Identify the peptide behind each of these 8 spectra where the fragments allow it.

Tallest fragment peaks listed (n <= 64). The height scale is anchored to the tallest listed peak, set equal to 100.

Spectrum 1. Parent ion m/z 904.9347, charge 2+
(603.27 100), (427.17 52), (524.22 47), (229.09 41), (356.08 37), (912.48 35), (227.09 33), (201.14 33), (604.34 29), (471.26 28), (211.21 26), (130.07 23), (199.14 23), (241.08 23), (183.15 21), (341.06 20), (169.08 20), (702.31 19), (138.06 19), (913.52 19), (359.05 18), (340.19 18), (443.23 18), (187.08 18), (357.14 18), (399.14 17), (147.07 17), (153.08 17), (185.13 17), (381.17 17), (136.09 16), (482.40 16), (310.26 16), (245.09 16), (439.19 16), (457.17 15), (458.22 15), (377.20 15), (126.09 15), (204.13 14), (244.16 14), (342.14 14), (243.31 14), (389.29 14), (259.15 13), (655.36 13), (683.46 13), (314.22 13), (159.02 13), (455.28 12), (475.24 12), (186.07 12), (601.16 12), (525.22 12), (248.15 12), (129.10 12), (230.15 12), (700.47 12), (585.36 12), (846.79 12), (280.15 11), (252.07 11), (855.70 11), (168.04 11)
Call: [Ammonia-loss]-QEDAPMIEPLVPEETK
Est. probability: 99%
Close rivals: n/a
Molecular formula: C79H125N17O29S
Bonds covered: 11 of 15
Stretches of unproven order: Q1-E2, I7-E8, P9-L10, P12-E13
Ions assigned:
(603.27 100) y(5), (427.17 52) b(4), (524.22 47) b(5), (229.09 41) none, (356.08 37) b(3), (912.48 35) y(8), (227.09 33) none, (201.14 33) none, (604.34 29) y(5) M+1, (471.26 28) none, (211.21 26) none, (130.07 23) y(1)-NH3, (199.14 23) none, (241.08 23) b(2), (183.15 21) none, (341.06 20) none, (169.08 20) none, (702.31 19) y(6), (138.06 19) none, (913.52 19) y(8) M+1, (359.05 18) none, (340.19 18) none, (443.23 18) none, (187.08 18) none, (357.14 18) none, (399.14 17) a(4), (147.07 17) y(1), (153.08 17) none, (185.13 17) none, (381.17 17) none, (136.09 16) none, (482.40 16) none, (310.26 16) none, (245.09 16) none, (439.19 16) none, (457.17 15) none, (458.22 15) none, (377.20 15) y(3), (126.09 15) none, (204.13 14) none, (244.16 14) none, (342.14 14) none, (243.31 14) none, (389.29 14) none, (259.15 13) none, (655.36 13) b(6), (683.46 13) none, (314.22 13) none, (159.02 13) none, (455.28 12) none, (475.24 12) none, (186.07 12) none, (601.16 12) none, (525.22 12) b(5) M+1, (248.15 12) y(2), (129.10 12) y(1)-H2O, (230.15 12) none, (700.47 12) none, (585.36 12) none, (846.79 12) none, (280.15 11) none, (252.07 11) none, (855.70 11) none, (168.04 11) none

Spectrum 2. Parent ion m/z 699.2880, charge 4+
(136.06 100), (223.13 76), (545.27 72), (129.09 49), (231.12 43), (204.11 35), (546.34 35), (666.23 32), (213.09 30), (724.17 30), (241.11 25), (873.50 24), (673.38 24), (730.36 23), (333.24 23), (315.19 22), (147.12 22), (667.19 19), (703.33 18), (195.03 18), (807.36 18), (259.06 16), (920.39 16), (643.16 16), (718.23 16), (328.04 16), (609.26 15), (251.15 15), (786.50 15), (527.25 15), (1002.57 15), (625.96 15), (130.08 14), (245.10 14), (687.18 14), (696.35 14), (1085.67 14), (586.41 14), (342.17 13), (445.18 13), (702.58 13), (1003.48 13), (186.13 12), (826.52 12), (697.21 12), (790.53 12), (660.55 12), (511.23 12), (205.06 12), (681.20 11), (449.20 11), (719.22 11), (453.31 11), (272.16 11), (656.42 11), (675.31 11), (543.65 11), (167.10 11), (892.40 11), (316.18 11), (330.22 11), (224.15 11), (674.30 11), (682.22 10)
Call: EESYES[Phospho]SGEHESLTM[Oxidation]ESLKPDEGK
Est. probability: 30%
Close rivals: EES[Phospho]YESSGEHESLTM[Oxidation]ESLKPDEGK, probability 30%; EESYESS[Phospho]GEHESLTM[Oxidation]ESLKPDEGK, probability 20%; EESY[Phospho]ESSGEHESLTM[Oxidation]ESLKPDEGK, probability 10%
Ions assigned under the best match:
(136.06 100) Y immonium, (223.13 76) none, (545.27 72) y(5), (129.09 49) y(1)-H2O, (231.12 43) a(2), (204.11 35) y(2), (546.34 35) y(5) M+1, (666.23 32) none, (213.09 30) none, (724.17 30) none, (241.11 25) b(2)-H2O, (873.50 24) y(8), (673.38 24) y(6), (730.36 23) none, (333.24 23) y(3), (315.19 22) y(3)-H2O, (147.12 22) y(1), (667.19 19) none, (703.33 18) none, (195.03 18) none, (807.36 18) none, (259.06 16) b(2), (920.39 16) none, (643.16 16) none, (718.23 16) none, (328.04 16) none, (609.26 15) none, (251.15 15) none, (786.50 15) y(7), (527.25 15) y(5)-H2O or y(14)^3, (1002.57 15) y(9), (625.96 15) y(11)^2, (130.08 14) none, (245.10 14) none, (687.18 14) none, (696.35 14) none, (1085.67 14) none, (586.41 14) none, (342.17 13) none, (445.18 13) none, (702.58 13) none, (1003.48 13) none, (186.13 12) y(2)-H2O, (826.52 12) none, (697.21 12) none, (790.53 12) y(14)^2, (660.55 12) none, (511.23 12) none, (205.06 12) none, (681.20 11) none, (449.20 11) none, (719.22 11) none, (453.31 11) none, (272.16 11) none, (656.42 11) none, (675.31 11) none, (543.65 11) none, (167.10 11) y(3)^2, (892.40 11) b(7), (316.18 11) none, (330.22 11) none, (224.15 11) none, (674.30 11) y(6) M+1, (682.22 10) none

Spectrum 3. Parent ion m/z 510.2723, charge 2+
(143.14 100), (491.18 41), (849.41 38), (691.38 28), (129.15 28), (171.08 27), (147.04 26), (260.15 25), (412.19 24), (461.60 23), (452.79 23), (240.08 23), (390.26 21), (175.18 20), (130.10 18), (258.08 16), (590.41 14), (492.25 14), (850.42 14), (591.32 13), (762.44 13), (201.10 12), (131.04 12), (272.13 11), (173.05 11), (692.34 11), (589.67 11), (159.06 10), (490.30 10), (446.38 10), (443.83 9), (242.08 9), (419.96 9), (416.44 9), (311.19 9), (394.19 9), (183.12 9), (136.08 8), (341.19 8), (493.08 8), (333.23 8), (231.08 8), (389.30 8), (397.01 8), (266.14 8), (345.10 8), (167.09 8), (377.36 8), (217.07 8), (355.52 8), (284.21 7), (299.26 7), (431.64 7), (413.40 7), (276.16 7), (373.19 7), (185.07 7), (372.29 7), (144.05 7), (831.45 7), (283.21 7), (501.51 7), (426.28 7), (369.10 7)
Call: K[Acetyl]SAAEKESK
Est. probability: 75%
Close rivals: [Acetyl]-KSAAEKESK, probability 20%
Ions assigned under the best match:
(143.14 100) a(1), (491.18 41) y(4), (849.41 38) y(8), (691.38 28) y(6), (129.15 28) y(1)-H2O, (171.08 27) none, (147.04 26) y(1), (260.15 25) none, (412.19 24) none, (461.60 23) none, (452.79 23) none, (240.08 23) b(2)-H2O, (390.26 21) none, (175.18 20) none, (130.10 18) none, (258.08 16) b(2), (590.41 14) none, (492.25 14) y(4) M+1, (850.42 14) y(8) M+1, (591.32 13) none, (762.44 13) y(7), (201.10 12) none, (131.04 12) none, (272.13 11) none, (173.05 11) none, (692.34 11) y(6) M+1, (589.67 11) none, (159.06 10) none, (490.30 10) none, (446.38 10) none, (443.83 9) none, (242.08 9) none, (419.96 9) none, (416.44 9) none, (311.19 9) none, (394.19 9) none, (183.12 9) none, (136.08 8) none, (341.19 8) none, (493.08 8) none, (333.23 8) none, (231.08 8) none, (389.30 8) none, (397.01 8) none, (266.14 8) none, (345.10 8) y(3)-H2O, (167.09 8) none, (377.36 8) none, (217.07 8) y(2)-NH3, (355.52 8) none, (284.21 7) none, (299.26 7) none, (431.64 7) none, (413.40 7) none, (276.16 7) none, (373.19 7) none, (185.07 7) none, (372.29 7) none, (144.05 7) none, (831.45 7) y(8)-H2O, (283.21 7) none, (501.51 7) none, (426.28 7) none, (369.10 7) none

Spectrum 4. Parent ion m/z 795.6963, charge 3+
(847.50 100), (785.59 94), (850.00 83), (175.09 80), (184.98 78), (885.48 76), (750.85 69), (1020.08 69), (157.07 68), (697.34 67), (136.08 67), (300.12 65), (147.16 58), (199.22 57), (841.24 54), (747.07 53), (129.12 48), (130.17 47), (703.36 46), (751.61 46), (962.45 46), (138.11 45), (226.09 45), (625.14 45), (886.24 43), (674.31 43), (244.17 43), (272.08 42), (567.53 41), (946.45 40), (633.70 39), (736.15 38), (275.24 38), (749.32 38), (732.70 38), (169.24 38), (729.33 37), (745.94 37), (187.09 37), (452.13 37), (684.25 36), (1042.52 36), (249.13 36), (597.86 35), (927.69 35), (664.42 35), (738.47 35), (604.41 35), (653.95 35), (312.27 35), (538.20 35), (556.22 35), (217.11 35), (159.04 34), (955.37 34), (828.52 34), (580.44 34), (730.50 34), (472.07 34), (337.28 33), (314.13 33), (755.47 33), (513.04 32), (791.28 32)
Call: LADAM[Oxidation]AES[Phospho]PSRDVVGSGTELQR
Est. probability: 80%
Close rivals: LADAM[Oxidation]AESPS[Phospho]RDVVGSGTELQR, probability 15%
Ions assigned under the best match:
(847.50 100) y(8), (785.59 94) none, (850.00 83) none, (175.09 80) y(1), (184.98 78) b(2), (885.48 76) none, (750.85 69) y(14)^2, (1020.08 69) none, (157.07 68) a(2) or y(1)-H2O, (697.34 67) none, (136.08 67) none, (300.12 65) b(3), (147.16 58) none, (199.22 57) none, (841.24 54) none, (747.07 53) none, (129.12 48) none, (130.17 47) none, (703.36 46) y(6), (751.61 46) none, (962.45 46) none, (138.11 45) none, (226.09 45) none, (625.14 45) none, (886.24 43) none, (674.31 43) none, (244.17 43) none, (272.08 42) a(3), (567.53 41) none, (946.45 40) y(9), (633.70 39) none, (736.15 38) none, (275.24 38) none, (749.32 38) none, (732.70 38) none, (169.24 38) none, (729.33 37) none, (745.94 37) none, (187.09 37) none, (452.13 37) none, (684.25 36) none, (1042.52 36) none, (249.13 36) none, (597.86 35) none, (927.69 35) none, (664.42 35) none, (738.47 35) none, (604.41 35) none, (653.95 35) none, (312.27 35) none, (538.20 35) none, (556.22 35) none, (217.11 35) none, (159.04 34) none, (955.37 34) none, (828.52 34) none, (580.44 34) none, (730.50 34) none, (472.07 34) none, (337.28 33) none, (314.13 33) none, (755.47 33) none, (513.04 32) none, (791.28 32) none

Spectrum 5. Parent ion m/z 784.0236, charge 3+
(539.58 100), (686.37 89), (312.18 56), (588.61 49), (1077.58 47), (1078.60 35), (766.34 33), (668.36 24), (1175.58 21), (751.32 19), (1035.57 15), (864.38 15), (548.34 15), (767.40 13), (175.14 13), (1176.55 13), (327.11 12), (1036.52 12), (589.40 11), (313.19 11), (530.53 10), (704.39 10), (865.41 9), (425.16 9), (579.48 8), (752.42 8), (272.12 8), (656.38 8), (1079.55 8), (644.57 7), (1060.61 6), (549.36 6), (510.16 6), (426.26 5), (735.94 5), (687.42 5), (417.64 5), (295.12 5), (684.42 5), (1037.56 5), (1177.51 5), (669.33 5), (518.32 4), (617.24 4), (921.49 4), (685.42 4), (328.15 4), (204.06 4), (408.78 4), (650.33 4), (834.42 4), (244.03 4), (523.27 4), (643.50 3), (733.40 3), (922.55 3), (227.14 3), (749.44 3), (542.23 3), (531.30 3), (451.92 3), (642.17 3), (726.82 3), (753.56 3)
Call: VATLDLVCET[Phospho]FM[Oxidation]LMM[Oxidation]NLHR via the M+1 peak
Est. probability: 45%
Close rivals: VATLDLVCET[Phospho]FMLM[Oxidation]M[Oxidation]NLHR via the M+1 peak, probability 40%; VATLDLVCET[Phospho]FM[Oxidation]LM[Oxidation]MNLHR via the M+1 peak, probability 5%; VAT[Phospho]LDLVCETFM[Oxidation]LMM[Oxidation]NLHR via the M+1 peak, probability 5%
Ions assigned under the best match:
(539.58 100) y(8)^2, (686.37 89) y(5), (312.18 56) y(2), (588.61 49) none, (1077.58 47) y(8), (1078.60 35) y(8) M+1, (766.34 33) b(13)^2, (668.36 24) y(5)-H2O, (1175.58 21) none, (751.32 19) precursor-H3PO4^3, (1035.57 15) none, (864.38 15) none, (548.34 15) none, (767.40 13) none, (175.14 13) y(1), (1176.55 13) none, (327.11 12) none, (1036.52 12) none, (589.40 11) none, (313.19 11) none, (530.53 10) none, (704.39 10) none, (865.41 9) none, (425.16 9) y(3), (579.48 8) none, (752.42 8) none, (272.12 8) b(3), (656.38 8) none, (1079.55 8) none, (644.57 7) none, (1060.61 6) none, (549.36 6) none, (510.16 6) none, (426.26 5) none, (735.94 5) none, (687.42 5) y(5) M+1, (417.64 5) none, (295.12 5) none, (684.42 5) a(7), (1037.56 5) none, (1177.51 5) none, (669.33 5) none, (518.32 4) none, (617.24 4) none, (921.49 4) none, (685.42 4) none, (328.15 4) none, (204.06 4) none, (408.78 4) none, (650.33 4) none, (834.42 4) none, (244.03 4) none, (523.27 4) none, (643.50 3) none, (733.40 3) none, (922.55 3) none, (227.14 3) none, (749.44 3) none, (542.23 3) none, (531.30 3) none, (451.92 3) none, (642.17 3) none, (726.82 3) none, (753.56 3) none

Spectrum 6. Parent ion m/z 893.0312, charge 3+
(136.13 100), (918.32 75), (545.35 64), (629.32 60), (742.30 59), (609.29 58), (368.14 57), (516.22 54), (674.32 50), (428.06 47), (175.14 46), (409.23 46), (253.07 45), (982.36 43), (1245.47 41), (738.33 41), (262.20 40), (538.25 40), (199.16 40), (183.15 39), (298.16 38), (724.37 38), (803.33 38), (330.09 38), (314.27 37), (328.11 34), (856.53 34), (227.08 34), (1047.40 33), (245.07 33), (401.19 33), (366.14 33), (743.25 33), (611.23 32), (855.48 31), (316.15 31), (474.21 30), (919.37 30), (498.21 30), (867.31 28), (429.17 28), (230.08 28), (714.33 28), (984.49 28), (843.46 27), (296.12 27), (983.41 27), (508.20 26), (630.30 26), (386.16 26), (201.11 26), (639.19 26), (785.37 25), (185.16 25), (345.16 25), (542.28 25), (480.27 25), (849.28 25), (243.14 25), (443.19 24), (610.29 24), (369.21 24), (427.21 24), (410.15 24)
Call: LPSESDLLEGEVT[Phospho]DEDEEAEM[Oxidation]SR via the M+1 peak
Est. probability: 98%
Close rivals: n/a
Molecular formula: C104H167N26O52PS
Bonds covered: 14 of 22
Stretches of unproven order: L1-S3, S5-D6, G10-E15
Ions assigned:
(136.13 100) none, (918.32 75) none, (545.35 64) none, (629.32 60) b(6), (742.30 59) b(7), (609.29 58) y(5), (368.14 57) none, (516.22 54) none, (674.32 50) none, (428.06 47) none, (175.14 46) y(1), (409.23 46) y(3), (253.07 45) none, (982.36 43) y(8), (1245.47 41) none, (738.33 41) y(6), (262.20 40) y(2), (538.25 40) y(4), (199.16 40) none, (183.15 39) a(2), (298.16 38) b(3), (724.37 38) b(7)-H2O, (803.33 38) none, (330.09 38) none, (314.27 37) none, (328.11 34) none, (856.53 34) b(16)-H3PO4^2, (227.08 34) none, (1047.40 33) none, (245.07 33) none, (401.19 33) none, (366.14 33) none, (743.25 33) b(7) M+1, (611.23 32) none, (855.48 31) b(8), (316.15 31) none, (474.21 30) none, (919.37 30) none, (498.21 30) none, (867.31 28) y(7), (429.17 28) none, (230.08 28) none, (714.33 28) none, (984.49 28) b(9), (843.46 27) none, (296.12 27) none, (983.41 27) y(8) M+1, (508.20 26) none, (630.30 26) b(6) M+1, (386.16 26) none, (201.11 26) none, (639.19 26) none, (785.37 25) none, (185.16 25) none, (345.16 25) none, (542.28 25) none, (480.27 25) none, (849.28 25) y(7)-H2O, (243.14 25) none, (443.19 24) none, (610.29 24) y(5) M+1, (369.21 24) none, (427.21 24) b(4), (410.15 24) none

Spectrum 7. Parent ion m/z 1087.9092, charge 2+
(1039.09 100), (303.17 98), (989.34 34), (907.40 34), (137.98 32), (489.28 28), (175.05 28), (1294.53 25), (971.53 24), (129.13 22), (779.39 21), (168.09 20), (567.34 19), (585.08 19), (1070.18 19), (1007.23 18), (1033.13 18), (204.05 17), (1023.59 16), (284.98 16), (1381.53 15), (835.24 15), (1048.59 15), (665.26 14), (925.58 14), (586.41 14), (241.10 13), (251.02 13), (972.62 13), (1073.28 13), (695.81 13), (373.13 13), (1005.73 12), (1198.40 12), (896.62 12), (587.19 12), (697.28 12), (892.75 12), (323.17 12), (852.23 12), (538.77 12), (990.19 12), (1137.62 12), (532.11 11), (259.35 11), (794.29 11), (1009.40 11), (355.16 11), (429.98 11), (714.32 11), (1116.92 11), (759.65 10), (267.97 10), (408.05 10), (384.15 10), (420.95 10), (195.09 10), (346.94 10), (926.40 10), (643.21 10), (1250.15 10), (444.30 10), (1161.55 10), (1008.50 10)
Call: unknown

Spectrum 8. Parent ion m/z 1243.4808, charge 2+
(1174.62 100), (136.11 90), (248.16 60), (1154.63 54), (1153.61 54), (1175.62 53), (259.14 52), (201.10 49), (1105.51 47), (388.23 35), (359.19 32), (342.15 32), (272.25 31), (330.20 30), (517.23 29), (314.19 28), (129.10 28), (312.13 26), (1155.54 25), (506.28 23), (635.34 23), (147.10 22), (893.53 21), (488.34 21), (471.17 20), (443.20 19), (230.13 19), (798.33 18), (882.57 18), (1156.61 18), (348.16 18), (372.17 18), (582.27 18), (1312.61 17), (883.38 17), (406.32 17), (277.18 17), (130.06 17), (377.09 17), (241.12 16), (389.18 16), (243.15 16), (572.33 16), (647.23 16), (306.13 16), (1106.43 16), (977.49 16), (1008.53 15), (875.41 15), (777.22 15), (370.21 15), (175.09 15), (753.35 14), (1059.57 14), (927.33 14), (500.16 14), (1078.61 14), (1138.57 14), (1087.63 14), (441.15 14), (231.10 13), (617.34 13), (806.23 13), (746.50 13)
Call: unknown

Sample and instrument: Source organism: Mus musculus. Instrument | Orbitrap Fusion Lumos. Fragments were measured at unit resolution, so match them within 0.5 m/z.